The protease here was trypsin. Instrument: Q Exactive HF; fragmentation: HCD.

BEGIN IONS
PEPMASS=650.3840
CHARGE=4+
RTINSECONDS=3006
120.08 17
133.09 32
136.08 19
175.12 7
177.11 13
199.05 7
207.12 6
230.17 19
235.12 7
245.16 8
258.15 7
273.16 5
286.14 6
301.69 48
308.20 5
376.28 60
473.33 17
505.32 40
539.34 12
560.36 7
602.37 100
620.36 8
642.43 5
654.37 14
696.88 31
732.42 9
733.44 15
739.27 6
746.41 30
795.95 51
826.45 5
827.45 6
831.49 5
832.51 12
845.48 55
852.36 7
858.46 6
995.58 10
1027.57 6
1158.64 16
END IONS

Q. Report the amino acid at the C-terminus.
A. K = lysine.

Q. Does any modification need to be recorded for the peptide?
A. Yes, the peptide carries a TMT 6/10/11-plex tag on the N-terminus and a TMT 6/10/11-plex tag on K18.

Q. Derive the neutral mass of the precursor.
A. Evaluating 4 × (m/z − 1.00728) gives 2597.507 Da.

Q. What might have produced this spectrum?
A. (+229.16)-NYLLVYYPHVVVPPLPEK(+229.16)
ID confidence: 0.99

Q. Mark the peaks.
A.
136.08 → immonium Y
207.12 → int PH-CO
230.17 → cleaved tag
235.12 → int PH
301.69 → y(3)++
308.20 → int PPL
376.28 → y(1)+
505.32 → y(2)+
602.37 → y(3)+
620.36 → b(3)+
696.88 → b(9)++
733.44 → b(4)+
746.41 → b(10)++
795.95 → b(11)++
832.51 → b(5)+
845.48 → b(12)++
995.58 → b(6)+
1158.64 → b(7)+

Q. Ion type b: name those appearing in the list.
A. b3, b4, b5, b6, b7, b9, b10, b11 and b12.

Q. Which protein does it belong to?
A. Sorting nexin-4 (Snx4, A0A8I6AAD8), residues 115 to 132 (other genes whose proteins hold it: 1).